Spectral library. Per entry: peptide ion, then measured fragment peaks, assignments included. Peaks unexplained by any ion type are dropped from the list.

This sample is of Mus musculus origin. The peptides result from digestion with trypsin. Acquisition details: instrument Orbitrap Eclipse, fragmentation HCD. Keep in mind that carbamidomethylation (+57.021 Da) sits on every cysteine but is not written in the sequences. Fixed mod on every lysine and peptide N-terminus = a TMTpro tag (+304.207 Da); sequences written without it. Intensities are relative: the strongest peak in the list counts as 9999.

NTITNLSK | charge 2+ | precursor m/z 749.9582
1048.600 1177 (b7)
961.565 1156 (b6)
866.524 1821 (y5)
848.479 3221 (b5)
765.478 1463 (y4)
741.441 1456 (precursor-NH3++)
734.436 3814 (b4)
651.436 2221 (y3)
633.389 2158 (b3)
605.393 1396 (a3)
538.352 7614 (y2)
520.305 3486 (b2)
492.309 1668 (a2)
451.320 9999 (y1)
419.258 3349 (b1)
305.214 7354 (tag ion)
Assignment confidence: confident

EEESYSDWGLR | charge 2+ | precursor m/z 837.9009
1241.541 677 (y10)
1144.493 1579 (b7)
1112.500 462 (y9)
983.455 1074 (y8)
942.438 345 (b5)
896.426 391 (y7)
779.373 525 (b4)
761.363 284 (b4-H2O)
692.342 552 (b3)
646.331 377 (y5)
629.304 417 (y5-NH3)
563.299 266 (b2)
531.303 9999 (y4)
514.276 1011 (y4-NH3)
446.165 245 (internal SDWG)
434.256 631 (b1)
406.262 421 (a1)
346.124 331 (internal EES)
345.224 466 (y3)
328.197 534 (y3-NH3)
328.114 200 (internal EES-H2O)
305.214 1085 (tag ion)
271.176 588 (y2-NH3)
244.108 489 (internal WG)
175.119 2749 (y1)
171.112 166 (internal GL)
159.091 1108 (immonium W)
158.092 893 (y1-NH3)
143.118 485 (internal GL-CO)
136.075 851 (immonium Y)
112.087 219 (immonium R-NH3)
Assignment confidence: confident

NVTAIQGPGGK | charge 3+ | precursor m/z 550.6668
988.574 589 (b7)
931.553 934 (b6)
847.495 247 (y6)
830.471 889 (y6-NH3)
803.494 2575 (b5)
775.499 553 (a5)
719.437 3532 (y5)
690.410 9999 (b4)
672.400 1632 (b4-H2O)
662.416 4987 (y4)
619.373 3955 (b3)
601.363 2357 (b3-H2O)
591.378 263 (a3)
565.363 6806 (y3)
518.326 2461 (b2)
508.341 3418 (y2)
490.331 895 (a2)
451.320 3884 (y1)
419.257 3711 (b1)
360.222 670 (y5++)
331.711 4257 (y4++)
305.214 1952 (tag ion)
299.172 191 (internal IQG)
242.150 469 (internal IQ)
212.103 503 (internal GPG)
186.087 480 (internal QG)
158.092 290 (internal QG-CO)
155.081 1095 (internal GP)
Assignment confidence: confident

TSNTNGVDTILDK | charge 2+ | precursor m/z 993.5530
1307.673 1299 (b10)
1194.590 1279 (b9)
1176.577 1338 (b9-H2O)
1164.679 685 (y8)
1093.543 5772 (b8)
1076.518 998 (b8-NH3)
1008.586 1602 (y6)
978.516 1908 (b7)
950.522 2269 (a7)
893.561 1811 (y5)
879.447 3293 (b6)
822.427 2607 (b5)
794.433 897 (a5)
792.515 1022 (y4)
708.383 2222 (b4)
680.388 1038 (a4)
679.430 4444 (y3)
607.337 3874 (b3)
579.342 1188 (a3)
566.346 3428 (y2)
493.294 1786 (b2)
475.283 1061 (b2-H2O)
451.320 9999 (y1)
406.262 6706 (b1)
378.266 1735 (a1)
305.214 7674 (tag ion)
Assignment confidence: confident

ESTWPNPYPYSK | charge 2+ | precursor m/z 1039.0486
1058.583 2165 (y6)
1019.512 2378 (b6)
808.414 3178 (b4)
798.466 9999 (y4)
780.421 5548 (a4)
622.337 7002 (b3)
604.326 3536 (b3-H2O)
594.342 2633 (a3)
538.351 4130 (y2)
521.289 5901 (b2)
451.320 3471 (y1)
434.257 4902 (b1)
305.213 1540 (tag ion)
261.123 1228 (internal PY)
233.128 3385 (internal PY-CO)
212.103 5191 (internal PN)
159.091 1232 (immonium W)
136.076 1144 (immonium Y)
Assignment confidence: confident

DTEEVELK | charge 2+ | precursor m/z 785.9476
1120.573 4748 (b7)
1050.594 1536 (y6)
1007.482 8362 (b6)
921.558 2588 (y5)
878.443 3304 (b5)
792.512 1677 (y4)
779.373 6721 (b4)
751.378 2094 (a4)
693.449 2064 (y3)
650.330 2280 (b3)
622.337 2520 (a3)
564.403 4081 (y2)
521.289 1821 (b2)
451.319 9999 (y1)
433.309 1897 (y1-H2O)
420.241 7527 (b1)
305.214 6277 (tag ion)
Assignment confidence: confident